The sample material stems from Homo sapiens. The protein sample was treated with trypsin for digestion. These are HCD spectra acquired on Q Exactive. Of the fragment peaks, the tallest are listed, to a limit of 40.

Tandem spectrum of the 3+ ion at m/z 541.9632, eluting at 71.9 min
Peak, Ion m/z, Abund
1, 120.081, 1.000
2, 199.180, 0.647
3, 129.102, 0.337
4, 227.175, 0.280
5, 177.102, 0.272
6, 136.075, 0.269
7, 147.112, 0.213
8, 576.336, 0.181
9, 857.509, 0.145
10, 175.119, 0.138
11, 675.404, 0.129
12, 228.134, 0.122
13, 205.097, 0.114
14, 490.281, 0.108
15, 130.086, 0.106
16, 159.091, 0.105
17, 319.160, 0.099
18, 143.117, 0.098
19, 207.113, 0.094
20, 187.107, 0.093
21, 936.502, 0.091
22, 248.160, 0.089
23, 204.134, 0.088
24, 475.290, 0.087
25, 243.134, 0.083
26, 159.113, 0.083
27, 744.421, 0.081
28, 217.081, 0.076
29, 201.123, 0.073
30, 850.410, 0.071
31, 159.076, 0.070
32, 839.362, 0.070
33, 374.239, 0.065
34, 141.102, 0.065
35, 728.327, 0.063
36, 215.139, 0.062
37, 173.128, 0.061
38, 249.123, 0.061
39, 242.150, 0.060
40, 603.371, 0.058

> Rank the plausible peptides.
[+57.0215]-FKGPFTDVVTTNLK
Probability correct: 85%
Other contenders: something else - 15%

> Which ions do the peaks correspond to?
imm(F) 120.08, y1-18 129.10, a1 177.10, y1 147.11, y5 576.34, y6 675.40, b1 205.10, y1-17 130.09, y4 475.29, b7 850.41, y3 374.24

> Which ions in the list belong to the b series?
b1 and b7.

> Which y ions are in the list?
y1, y3, y4, y5 and y6.